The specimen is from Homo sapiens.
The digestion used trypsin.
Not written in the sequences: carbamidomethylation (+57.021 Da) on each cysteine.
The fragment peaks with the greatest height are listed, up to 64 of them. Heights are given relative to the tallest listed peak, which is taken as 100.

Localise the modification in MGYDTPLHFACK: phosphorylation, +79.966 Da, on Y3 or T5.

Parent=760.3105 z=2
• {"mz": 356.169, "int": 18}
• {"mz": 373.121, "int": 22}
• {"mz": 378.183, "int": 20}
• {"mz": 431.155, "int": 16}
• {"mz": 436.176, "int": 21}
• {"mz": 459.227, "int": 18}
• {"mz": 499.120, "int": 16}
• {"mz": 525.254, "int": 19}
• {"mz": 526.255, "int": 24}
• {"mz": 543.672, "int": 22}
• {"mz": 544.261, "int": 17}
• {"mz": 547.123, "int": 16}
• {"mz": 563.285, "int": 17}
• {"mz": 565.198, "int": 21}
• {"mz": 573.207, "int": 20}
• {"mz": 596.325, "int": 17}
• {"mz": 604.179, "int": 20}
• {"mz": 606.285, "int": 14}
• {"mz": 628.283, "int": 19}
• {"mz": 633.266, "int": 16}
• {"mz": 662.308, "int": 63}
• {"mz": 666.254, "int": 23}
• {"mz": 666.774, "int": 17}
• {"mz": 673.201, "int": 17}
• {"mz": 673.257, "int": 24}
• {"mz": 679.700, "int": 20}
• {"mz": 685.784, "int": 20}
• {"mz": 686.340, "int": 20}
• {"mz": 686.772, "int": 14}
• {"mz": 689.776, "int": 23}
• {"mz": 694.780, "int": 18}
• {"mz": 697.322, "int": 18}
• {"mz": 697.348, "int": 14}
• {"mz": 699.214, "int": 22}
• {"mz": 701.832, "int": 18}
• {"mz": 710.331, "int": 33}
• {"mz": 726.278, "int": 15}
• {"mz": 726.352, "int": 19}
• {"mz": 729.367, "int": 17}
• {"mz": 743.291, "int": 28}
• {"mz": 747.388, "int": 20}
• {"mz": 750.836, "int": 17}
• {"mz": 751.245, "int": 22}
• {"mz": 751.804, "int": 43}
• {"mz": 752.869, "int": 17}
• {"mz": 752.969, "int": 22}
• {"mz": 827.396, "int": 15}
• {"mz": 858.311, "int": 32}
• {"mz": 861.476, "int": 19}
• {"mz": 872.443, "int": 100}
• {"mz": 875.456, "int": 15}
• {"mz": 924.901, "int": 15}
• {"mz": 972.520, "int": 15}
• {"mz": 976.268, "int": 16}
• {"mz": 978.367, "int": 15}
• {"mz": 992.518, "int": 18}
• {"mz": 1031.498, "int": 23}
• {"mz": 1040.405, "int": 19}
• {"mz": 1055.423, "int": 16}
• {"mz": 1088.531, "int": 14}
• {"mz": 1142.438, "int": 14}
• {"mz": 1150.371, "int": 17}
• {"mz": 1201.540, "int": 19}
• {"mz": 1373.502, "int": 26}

b(4) at 547.123 and y(9) at 1088.531 can be explained by Y3 but not by T5. The modification is on Y3: MGY(+79.97)DTPLHFACK.

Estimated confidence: near certain, 99%
Interpreted peaks: int(HFA) = 356.169 | y(3) = 378.183 | y(4) = 525.254 | b(4) = 547.123 | y(5) = 662.308 | y(11)-H2O 2+ = 685.784 | y(11) 2+ = 694.780 | precursor-NH3 2+ = 751.804 | b(7) = 858.311 | y(7) = 872.443 | y(9) = 1088.531 | b(9) = 1142.438 | b(11) = 1373.502